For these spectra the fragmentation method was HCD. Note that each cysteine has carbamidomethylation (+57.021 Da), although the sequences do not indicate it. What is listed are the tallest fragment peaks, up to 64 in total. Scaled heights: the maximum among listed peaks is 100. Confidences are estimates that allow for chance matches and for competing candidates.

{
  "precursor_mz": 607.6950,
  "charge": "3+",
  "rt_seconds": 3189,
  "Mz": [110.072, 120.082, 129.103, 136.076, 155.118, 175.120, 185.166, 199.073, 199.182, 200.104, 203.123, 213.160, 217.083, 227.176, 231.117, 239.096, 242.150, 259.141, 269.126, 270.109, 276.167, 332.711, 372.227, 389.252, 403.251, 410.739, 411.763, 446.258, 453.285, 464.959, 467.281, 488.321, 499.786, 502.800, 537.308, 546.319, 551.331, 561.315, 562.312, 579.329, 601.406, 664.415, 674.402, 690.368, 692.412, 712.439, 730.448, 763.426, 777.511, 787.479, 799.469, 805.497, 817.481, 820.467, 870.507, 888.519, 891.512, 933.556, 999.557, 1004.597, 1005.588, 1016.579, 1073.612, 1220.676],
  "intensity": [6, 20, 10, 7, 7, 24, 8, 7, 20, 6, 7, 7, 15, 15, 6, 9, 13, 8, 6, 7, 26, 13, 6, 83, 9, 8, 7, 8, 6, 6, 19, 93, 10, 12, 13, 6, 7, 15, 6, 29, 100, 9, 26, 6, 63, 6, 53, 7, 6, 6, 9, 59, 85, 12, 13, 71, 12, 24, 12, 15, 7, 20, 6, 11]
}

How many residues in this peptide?
16 residues in total.

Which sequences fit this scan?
{"ILQHSLIQASELVLTR": "99%"}

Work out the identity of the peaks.
175.120 → y1
276.167 → y2
389.252 → y3
488.321 → y4
601.406 → y5
730.448 → y6
817.481 → y7
888.519 → y8
1016.579 → y9
227.176 → b2
579.329 → b5
692.412 → b6
805.497 → b7
403.251 → b7++
933.556 → b8
467.281 → b8++
1004.597 → b9
502.800 → b9++
546.319 → b10++
1220.676 → b11
259.141 → y2-NH3
372.227 → y3-NH3
712.439 → y6-H2O
799.469 → y7-H2O
870.507 → y8-H2O
999.557 → y9-NH3
499.786 → y9-H2O++
561.315 → b5-H2O
674.402 → b6-H2O
787.479 → b7-H2O
1073.612 → b10-H2O
537.308 → b10-H2O++
199.182 → a2
551.331 → a5
664.415 → a6
185.166 → int. LV-CO
199.073 → int. SE-H2O
200.104 → int. QA
213.160 → int. LV
217.083 → int. SE
242.150 → int. LQ
110.072 → imm H

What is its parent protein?
KICSTOR complex protein kaptin (KPTN, Q9Y664), residues 392 to 407.

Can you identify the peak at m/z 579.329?
m/z 579.329 represents b5, namely the first 5 residues (ILQHS), charge 1+.

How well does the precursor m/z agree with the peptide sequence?
Error +6.1 ppm vs. calculated m/z 607.6913.